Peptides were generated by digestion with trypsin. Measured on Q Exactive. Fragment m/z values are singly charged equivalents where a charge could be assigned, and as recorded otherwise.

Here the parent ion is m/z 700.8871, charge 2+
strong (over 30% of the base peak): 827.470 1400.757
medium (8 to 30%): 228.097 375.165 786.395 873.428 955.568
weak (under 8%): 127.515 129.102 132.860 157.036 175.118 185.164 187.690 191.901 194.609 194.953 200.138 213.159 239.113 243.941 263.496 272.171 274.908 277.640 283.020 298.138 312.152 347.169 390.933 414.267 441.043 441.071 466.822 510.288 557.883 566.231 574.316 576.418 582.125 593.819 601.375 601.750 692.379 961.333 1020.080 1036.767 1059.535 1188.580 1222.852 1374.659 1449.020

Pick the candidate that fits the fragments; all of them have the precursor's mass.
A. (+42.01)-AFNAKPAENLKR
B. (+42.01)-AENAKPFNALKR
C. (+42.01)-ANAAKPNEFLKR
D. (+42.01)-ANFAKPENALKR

Pick D, (+42.01)-ANFAKPENALKR.

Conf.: 99%
Fragment annotation: 175.12 is y1; 601.38 is y5; 827.47 is y7; 955.57 is y8; 228.10 is b2; 375.17 is b3; 347.17 is a3; 1400.76 is precursor